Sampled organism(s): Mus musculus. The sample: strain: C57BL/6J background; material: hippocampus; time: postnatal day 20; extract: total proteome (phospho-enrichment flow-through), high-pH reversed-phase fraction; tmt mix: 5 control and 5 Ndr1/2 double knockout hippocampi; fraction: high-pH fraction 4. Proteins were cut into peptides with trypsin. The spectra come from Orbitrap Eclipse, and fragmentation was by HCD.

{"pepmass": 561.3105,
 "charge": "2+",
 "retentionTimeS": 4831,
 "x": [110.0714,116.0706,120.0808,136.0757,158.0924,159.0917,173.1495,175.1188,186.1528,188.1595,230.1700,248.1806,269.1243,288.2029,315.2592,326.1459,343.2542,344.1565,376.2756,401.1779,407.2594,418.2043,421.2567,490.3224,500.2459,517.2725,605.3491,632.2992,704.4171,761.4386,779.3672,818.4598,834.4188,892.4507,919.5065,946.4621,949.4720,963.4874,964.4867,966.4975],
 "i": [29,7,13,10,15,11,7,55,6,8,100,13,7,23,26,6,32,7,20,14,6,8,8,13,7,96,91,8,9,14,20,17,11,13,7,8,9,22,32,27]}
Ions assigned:
175.1188 y1
418.2043 y4
517.2725 y5
632.2992 y6
779.3672 y7
343.2542 b1
490.3224 b2
605.3491 b3
704.4171 b4
761.4386 b5
818.4598 b6
158.0924 y1-NH3
344.1565 y3-NH3
401.1779 y4-NH3
500.2459 y5-NH3
315.2592 a1
120.0808 Imm-F
230.1700 intact tag
What it could be:
  [+229.1629]-LFDVGGQ[+0.9840]R (99%)
PTMs: a TMT 6/10/11-plex tag on the N-terminus and deamidation on Q7 | Elemental formula: C47[13C]4H81N12[15N]O15 | Theoretical neutral mass: 1120.6080 Da | Precursor error: -1.4 ppm | Explained intensity: 65% | Bond coverage: 7 of 7 | Protein: Guanine nucleotide-binding protein G(o) subunit alpha (Gnao1, P18872) | Position in protein: 199-206